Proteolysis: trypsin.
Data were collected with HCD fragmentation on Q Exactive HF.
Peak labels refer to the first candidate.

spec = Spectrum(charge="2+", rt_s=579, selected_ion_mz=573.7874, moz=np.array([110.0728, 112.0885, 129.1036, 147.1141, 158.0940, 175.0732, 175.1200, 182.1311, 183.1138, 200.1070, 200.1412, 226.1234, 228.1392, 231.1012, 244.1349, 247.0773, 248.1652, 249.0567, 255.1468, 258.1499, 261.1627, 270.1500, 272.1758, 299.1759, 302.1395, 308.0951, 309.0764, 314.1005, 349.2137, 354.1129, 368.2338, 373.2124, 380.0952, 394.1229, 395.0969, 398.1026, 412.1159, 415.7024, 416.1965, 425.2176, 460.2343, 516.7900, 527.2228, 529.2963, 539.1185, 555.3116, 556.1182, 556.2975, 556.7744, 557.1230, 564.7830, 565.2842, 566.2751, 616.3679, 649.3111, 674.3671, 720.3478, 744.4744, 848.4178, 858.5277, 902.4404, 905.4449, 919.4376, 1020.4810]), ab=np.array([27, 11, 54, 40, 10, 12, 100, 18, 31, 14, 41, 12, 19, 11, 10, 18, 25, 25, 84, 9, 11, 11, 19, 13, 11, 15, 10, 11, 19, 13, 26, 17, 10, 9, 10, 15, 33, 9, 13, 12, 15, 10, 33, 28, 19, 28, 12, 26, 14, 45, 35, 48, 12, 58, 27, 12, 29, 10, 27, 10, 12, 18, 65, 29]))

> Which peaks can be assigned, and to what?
{"175.1200": "y1 +R", "425.2176": "y3 +SY", "649.3111": "y5 +SH", "720.3478": "y6 +A", "848.4178": "y7 +Q", "919.4376": "y8 +A", "228.1392": "b2 +QV", "299.1759": "b3 +A", "158.0940": "y1-17", "415.7024": "y7-18^2+", "416.1965": "y7-17^2+", "200.1412": "a2", "564.7830": "precursor-18^2+", "565.2842": "precursor-17^2+", "110.0728": "H immonium", "112.0885": "R-17 immonium"}

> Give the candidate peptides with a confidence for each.
1. QVAQASHSYR 0.99

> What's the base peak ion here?
The signal at m/z 175.1200 corresponds to y1, namely the last residue (R), charge 1+.

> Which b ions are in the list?
b2 and b3.

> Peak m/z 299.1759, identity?
m/z 299.1759 is due to b3, that is, the first 3 residues (QVA), charge 1+.